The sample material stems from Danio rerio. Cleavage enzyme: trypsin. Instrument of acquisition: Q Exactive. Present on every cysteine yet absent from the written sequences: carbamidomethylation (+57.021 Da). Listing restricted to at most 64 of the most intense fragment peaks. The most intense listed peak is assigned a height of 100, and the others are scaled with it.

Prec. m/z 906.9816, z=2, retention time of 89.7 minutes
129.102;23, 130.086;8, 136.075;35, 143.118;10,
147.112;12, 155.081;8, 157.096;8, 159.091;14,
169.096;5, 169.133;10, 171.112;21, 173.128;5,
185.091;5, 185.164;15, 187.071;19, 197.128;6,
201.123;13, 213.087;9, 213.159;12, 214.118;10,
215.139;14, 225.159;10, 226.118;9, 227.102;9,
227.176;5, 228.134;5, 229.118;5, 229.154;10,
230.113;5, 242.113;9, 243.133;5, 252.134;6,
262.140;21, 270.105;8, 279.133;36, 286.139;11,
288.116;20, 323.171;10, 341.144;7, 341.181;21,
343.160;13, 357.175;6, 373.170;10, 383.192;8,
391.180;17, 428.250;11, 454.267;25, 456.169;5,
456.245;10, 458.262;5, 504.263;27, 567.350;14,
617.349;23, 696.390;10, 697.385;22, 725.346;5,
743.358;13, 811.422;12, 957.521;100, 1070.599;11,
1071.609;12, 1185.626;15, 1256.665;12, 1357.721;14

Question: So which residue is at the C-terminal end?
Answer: Residue: lysine (K).

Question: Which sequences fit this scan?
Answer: IGVGETADIPGSVIIEDK
Estimated confidence: firm
Lower-ranked matches: none

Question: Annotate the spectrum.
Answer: 129.10 y1-H2O, 130.09 y1-NH3, 143.12 a2, 147.11 y1, 171.11 b2, 214.12 internal GVG, 242.11 internal PGS, 262.14 y2, 270.11 internal GET-H2O, 286.14 internal VGE, 288.12 internal GET, 341.18 internal PGSV, 343.16 internal GVGE, 373.17 y3-H2O, 383.19 internal DIPG, 391.18 y3, 428.25 a5, 454.27 internal PGSVI, 456.25 b5, 504.26 y4, 567.35 internal PGSVII, 617.35 y5, 725.35 b8-H2O, 743.36 b8, 957.52 y9, 1070.60 y10, 1071.61 y10 13C, 1185.63 y11, 1256.67 y12, 1357.72 y13

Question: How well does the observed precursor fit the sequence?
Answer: Error in ppm: -1.7 (calculated m/z 906.9831).

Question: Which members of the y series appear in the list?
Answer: y1, y2, y3, y4, y5, y9, y10, y11, y12 and y13.